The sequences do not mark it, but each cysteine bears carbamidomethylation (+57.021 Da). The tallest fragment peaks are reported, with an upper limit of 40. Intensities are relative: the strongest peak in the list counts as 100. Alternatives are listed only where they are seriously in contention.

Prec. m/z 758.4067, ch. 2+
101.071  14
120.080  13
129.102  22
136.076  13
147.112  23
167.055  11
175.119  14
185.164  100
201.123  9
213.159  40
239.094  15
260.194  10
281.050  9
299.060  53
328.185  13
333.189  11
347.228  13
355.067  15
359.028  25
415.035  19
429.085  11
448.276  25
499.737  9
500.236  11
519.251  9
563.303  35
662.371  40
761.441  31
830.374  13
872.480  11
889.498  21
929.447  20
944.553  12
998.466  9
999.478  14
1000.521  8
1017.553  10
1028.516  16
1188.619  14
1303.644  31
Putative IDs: {"VLN[Deamidated]GNQQVVDTSLK": "99%"}
Modifications: deamidation on N3
Chemical formula: C64H110N18O24
Monoisotopic mass: 1514.7940 Da
Precursor error: +3.2 ppm
Explained intensity: 58%
Backbone bonds with an ion: 11 of 13
Organism: Homo sapiens
Order not shown by the fragments: V1-L2, G4-N5
Ion assignments:
mz,ion
147.112,y1+
260.194,y2+
347.228,y3+
448.276,y4+
563.303,y5+
662.371,y6+
761.441,y7+
889.498,y8+
1017.553,y9+
1188.619,y11+
1303.644,y12+
213.159,b2+
328.185,b3+
129.102,y1-H2O+
1000.521,y9-NH3+
185.164,a2+
201.123,internal-SL
101.071,imm. Q

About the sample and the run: Sampled organism(s): Homo sapiens. Conditions of this sample: strain: HEK293T; material: cell lysate; extract: anti-FLAG immunoprecipitate, 3×FLAG peptide eluate; time: 48 h after transfection. For digestion, trypsin was used. Note that the data were acquired on Q Exactive HF with HCD fragmentation.